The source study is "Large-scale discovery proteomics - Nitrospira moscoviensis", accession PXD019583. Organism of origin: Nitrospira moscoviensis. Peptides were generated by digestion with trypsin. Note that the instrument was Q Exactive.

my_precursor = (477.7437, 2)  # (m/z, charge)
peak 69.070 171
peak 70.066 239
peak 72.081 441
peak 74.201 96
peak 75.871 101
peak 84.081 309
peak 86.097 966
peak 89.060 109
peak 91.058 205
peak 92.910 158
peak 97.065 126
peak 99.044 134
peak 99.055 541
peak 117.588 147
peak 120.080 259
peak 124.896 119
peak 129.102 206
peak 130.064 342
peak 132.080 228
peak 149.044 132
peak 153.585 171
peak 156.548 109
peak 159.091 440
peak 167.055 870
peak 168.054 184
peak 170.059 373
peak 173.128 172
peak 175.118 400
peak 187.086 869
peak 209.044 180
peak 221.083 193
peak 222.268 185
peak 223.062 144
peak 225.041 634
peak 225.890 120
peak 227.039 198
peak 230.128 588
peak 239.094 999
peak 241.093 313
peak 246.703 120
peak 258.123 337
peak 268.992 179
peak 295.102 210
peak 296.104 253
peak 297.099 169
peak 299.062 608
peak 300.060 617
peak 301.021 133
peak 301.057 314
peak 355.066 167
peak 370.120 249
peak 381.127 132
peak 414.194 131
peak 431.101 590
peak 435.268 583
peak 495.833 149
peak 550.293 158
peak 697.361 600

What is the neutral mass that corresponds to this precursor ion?
It comes to 953.473 Da, via (m/z − 1.00728) × 2.

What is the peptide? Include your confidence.
AWFDLFR [confident, 98%]

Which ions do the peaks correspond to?
ion	m/z
y1	175.118
y3	435.268
y4	550.293
y5	697.361
b2	258.123
a2	230.128
imm(L/I)	86.097
imm(F)	120.080
imm(W)	159.091

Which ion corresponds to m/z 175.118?
Assignment for m/z 175.118: y1, i.e. the last residue (R), charge 1+.

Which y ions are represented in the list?
y1, y3, y4 and y5.

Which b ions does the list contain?
b2.

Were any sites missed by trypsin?
No missed sites.